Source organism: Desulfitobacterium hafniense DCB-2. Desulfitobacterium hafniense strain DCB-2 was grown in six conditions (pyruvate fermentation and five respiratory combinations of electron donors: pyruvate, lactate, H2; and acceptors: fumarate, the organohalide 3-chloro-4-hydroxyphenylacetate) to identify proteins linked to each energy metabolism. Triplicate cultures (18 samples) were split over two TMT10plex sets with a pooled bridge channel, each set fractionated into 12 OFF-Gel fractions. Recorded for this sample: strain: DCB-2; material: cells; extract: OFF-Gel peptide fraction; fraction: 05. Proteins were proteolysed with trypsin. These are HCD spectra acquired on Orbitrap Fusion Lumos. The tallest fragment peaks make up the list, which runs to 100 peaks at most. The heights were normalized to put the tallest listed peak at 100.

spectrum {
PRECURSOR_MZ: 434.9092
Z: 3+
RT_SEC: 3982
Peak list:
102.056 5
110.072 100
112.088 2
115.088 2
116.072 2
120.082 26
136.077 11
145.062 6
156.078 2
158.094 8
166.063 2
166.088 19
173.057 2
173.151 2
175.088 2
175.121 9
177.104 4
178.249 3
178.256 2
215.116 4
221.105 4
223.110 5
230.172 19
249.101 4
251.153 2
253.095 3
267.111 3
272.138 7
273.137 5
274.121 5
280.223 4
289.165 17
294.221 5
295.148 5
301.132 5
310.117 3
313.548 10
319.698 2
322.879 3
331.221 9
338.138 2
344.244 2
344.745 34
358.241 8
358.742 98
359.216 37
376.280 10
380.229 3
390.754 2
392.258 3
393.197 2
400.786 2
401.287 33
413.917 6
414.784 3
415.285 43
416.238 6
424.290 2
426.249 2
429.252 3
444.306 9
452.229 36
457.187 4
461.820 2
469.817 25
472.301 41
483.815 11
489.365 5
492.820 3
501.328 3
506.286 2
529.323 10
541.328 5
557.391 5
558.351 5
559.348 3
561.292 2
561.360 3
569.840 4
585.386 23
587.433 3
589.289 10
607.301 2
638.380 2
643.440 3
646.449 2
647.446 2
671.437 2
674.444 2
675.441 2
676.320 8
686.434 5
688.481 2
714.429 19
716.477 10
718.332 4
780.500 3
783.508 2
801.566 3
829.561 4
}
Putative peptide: (tmt)-ELLEHYGGR [confident, 99%]
Mods: a TMT 6/10/11-plex tag on the N-terminus
Molecular formula: C55[13C]4H92N15[15N]O17
Theoretical neutral mass: 1301.6931 Da
Backbone bonds with an ion: 7 of 8
From protein: Manganese containing catalase (Dhaf_1481, B8FP08)
Organism: Desulfitobacterium hafniense
Neutral mass: 1301.706 Da
Residues whose order the peaks leave open: none
Ion assignments: 102.056 immonium E | 110.072 immonium H | 112.088 immonium R-NH3 | 136.077 immonium Y | 158.094 y1-NH3 | 175.121 y1 | 215.116 y2-NH3 | 230.172 whole tag | 272.138 y3-NH3 | 289.165 y3 | 295.148 y5++ | 331.221 a1 | 359.216 b1 | 426.249 b5++ | 444.306 a2 | 452.229 y4 | 472.301 b2 | 557.391 a3 | 585.386 b3 | 589.289 y5 | 686.434 a4 | 714.429 b4 | 718.332 y6